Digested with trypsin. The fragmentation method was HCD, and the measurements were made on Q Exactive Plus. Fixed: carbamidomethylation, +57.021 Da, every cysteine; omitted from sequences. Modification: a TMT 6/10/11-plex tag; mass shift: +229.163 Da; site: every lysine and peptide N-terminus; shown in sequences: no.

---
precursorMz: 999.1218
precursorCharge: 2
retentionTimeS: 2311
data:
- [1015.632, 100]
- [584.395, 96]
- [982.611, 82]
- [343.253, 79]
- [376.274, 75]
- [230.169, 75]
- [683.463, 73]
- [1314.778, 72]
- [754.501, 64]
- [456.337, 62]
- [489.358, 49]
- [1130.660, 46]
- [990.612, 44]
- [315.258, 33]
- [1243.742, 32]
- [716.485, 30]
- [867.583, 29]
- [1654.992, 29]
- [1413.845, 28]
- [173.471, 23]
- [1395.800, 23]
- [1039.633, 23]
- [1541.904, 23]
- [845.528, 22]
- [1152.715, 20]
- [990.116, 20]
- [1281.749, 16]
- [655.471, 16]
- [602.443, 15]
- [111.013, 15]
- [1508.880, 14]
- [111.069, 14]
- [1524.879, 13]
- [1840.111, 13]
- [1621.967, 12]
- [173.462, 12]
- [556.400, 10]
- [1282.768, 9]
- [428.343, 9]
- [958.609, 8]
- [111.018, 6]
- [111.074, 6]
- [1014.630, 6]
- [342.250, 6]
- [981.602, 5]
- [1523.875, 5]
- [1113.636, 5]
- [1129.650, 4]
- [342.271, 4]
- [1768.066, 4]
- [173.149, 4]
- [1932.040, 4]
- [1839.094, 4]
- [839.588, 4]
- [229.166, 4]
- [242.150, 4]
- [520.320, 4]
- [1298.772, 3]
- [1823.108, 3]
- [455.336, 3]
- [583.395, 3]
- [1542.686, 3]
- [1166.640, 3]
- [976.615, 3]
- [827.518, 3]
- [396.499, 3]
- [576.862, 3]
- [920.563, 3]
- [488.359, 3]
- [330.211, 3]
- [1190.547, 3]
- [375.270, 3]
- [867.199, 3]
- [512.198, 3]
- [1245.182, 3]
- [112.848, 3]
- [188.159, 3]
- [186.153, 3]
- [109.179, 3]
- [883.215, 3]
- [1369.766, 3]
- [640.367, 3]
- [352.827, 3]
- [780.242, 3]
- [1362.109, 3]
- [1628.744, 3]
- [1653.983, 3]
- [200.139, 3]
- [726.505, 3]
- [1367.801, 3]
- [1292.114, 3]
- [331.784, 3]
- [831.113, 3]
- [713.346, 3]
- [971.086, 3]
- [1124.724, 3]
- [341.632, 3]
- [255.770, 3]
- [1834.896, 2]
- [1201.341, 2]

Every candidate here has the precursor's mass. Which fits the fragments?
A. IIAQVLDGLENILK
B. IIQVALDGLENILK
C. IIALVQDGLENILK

Pick B, IIQVALDGLENILK.

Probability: 99%
Ions assigned: intact tag (230.17), internal IQ (242.15), a1 (315.26), b1 (343.25), y1 (376.27), a2 (428.34), b2 (456.34), y2 (489.36), a3 (556.40), b3 (584.40), y3 (602.44), a4 (655.47), b4 (683.46), y4 (716.49), a5 (726.51), b5 (754.50), y5-H2O (827.52), a6 (839.59), y5 (845.53), b6 (867.58), y6 (958.61), b7 (982.61), precursor-H2O(2+) (990.12), precursor-NH3(2+) (990.61), y7 (1015.63), b8 (1039.63), y8-NH3 (1113.64), a9 (1124.72), y8 (1130.66), b9 (1152.72), y9 (1243.74), b10 (1281.75), y10 (1314.78), a11 (1367.80), b11 (1395.80), y11 (1413.85), b12 (1508.88), y12-NH3 (1524.88), y12 (1541.90), b13 (1621.97), y13 (1654.99)